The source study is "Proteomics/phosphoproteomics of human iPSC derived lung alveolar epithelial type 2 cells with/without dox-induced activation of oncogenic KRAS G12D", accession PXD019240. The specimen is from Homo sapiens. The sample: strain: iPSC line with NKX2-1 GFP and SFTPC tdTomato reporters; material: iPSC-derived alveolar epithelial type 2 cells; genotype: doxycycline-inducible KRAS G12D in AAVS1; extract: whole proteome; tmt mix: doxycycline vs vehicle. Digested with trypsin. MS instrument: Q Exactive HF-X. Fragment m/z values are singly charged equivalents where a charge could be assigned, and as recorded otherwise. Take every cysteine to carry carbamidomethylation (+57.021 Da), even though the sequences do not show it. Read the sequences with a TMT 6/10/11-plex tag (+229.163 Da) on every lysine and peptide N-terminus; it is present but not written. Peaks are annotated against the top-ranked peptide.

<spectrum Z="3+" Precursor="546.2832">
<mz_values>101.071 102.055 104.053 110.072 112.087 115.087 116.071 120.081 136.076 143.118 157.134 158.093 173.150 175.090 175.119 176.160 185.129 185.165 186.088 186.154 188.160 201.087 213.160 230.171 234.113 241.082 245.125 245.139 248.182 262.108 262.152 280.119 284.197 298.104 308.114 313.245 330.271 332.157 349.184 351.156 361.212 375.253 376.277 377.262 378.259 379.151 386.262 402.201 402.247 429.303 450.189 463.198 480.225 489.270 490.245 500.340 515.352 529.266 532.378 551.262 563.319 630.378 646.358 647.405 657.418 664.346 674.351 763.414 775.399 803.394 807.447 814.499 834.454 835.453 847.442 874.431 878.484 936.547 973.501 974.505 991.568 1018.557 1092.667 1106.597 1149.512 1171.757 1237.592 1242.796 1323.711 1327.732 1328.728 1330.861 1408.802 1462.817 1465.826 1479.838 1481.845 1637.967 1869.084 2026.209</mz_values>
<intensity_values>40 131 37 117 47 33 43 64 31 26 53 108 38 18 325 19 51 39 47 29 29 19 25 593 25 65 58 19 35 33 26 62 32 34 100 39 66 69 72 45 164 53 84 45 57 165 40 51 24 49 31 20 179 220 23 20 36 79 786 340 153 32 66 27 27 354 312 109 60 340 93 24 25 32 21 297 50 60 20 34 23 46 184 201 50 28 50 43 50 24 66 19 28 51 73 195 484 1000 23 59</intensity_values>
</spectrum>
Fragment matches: 175.119 is y1 | 262.152 is y2 | 349.184 is y3 | 480.225 is y4 | 551.262 is y5 | 664.346 is y6 | 763.414 is y7 | 834.454 is y8 | 361.212 is b1 | 489.270 is b2 | 674.351 is b4 | 803.394 is b5 | 874.431 is b6 | 973.501 is b7 | 158.093 is y1-NH3 | 245.125 is y2-NH3 | 332.157 is y3-NH3 | 463.198 is y4-NH3 | 529.266 is b3-NH3 | 646.358 is a4 | 775.399 is a5 | 284.197 is int. AVL | 101.071 is imm(Q) | 102.055 is imm(E) | 104.053 is imm(M) | 112.087 is imm(R-NH3) | 230.171 is whole tag
Candidate: MQGQEAVLAMSSR
Certainty: 99%
Competing matches: none
Molecular formula: C64[13C]4H118N19[15N]O22S2 | Calculated monoisotopic mass: 1635.8276 Da | Precursor error: +0.1 ppm | Explained intensity: 41% | Protein match: Splicing factor 3B subunit 3 (SF3B3, Q15393) | Measured neutral mass: 1635.828 Da | Order not shown by the fragments: G3-Q4